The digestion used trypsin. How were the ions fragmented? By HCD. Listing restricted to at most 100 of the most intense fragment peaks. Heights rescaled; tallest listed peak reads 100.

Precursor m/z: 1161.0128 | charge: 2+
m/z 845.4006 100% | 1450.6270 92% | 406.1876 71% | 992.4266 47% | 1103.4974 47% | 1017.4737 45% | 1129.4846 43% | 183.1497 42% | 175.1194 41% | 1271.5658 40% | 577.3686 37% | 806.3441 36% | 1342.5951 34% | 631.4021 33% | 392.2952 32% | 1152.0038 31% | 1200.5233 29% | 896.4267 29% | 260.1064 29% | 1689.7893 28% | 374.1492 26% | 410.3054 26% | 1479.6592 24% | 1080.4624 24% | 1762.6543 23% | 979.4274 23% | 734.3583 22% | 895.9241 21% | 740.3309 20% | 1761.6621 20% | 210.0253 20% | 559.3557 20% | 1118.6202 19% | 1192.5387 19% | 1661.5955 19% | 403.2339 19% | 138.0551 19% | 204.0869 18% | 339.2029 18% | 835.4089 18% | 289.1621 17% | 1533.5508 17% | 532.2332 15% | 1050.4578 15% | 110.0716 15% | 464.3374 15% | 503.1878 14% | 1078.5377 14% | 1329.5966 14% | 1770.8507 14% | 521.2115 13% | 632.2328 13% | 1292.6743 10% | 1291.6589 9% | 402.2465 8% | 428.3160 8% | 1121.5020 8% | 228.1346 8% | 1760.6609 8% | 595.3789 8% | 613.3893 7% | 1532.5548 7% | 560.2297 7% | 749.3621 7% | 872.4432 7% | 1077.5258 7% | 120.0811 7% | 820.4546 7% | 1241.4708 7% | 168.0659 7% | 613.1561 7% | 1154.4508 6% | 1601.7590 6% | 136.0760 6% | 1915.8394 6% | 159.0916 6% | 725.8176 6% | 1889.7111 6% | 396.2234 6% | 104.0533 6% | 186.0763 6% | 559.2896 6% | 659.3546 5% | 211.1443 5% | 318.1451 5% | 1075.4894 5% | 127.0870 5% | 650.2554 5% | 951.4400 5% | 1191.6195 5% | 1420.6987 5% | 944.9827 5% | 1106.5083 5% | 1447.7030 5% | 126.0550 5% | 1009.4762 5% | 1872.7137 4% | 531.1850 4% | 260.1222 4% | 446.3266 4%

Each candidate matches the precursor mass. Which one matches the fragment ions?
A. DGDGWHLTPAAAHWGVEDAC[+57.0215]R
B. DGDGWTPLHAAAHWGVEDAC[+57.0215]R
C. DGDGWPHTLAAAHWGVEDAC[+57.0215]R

B, sequence DGDGWTPLHAAAHWGVEDAC[+57.0215]R. Matched b and y ion counts: 20 for A, 25 for B and 20 for C.

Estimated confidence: very strong
Interpreted peaks: 175.12 (y1) | 406.19 (y3) | 521.21 (y4) | 650.26 (y5) | 806.34 (y7) | 992.43 (y8) | 1129.48 (y9) | 1200.52 (y10) | 1271.57 (y11) | 1342.60 (y12) | 1479.66 (y13) | 740.33 (y13^2+) | 1689.79 (y15) | 845.40 (y15^2+) | 895.92 (y16^2+) | 1017.47 (y18^2+) | 1103.50 (y20^2+) | 531.19 (b5) | 632.23 (b6) | 979.43 (b9) | 1050.46 (b10) | 1121.50 (b11) | 1192.54 (b12) | 1329.60 (b13) | 1915.84 (b18) | 503.19 (a5) | 1152.00 (prec-18^2+) | 183.15 (int. PL-28) | 211.14 (int. PL) | 110.07 (H immonium) | 159.09 (W immonium) | 896.43 (y16^2+ isotope)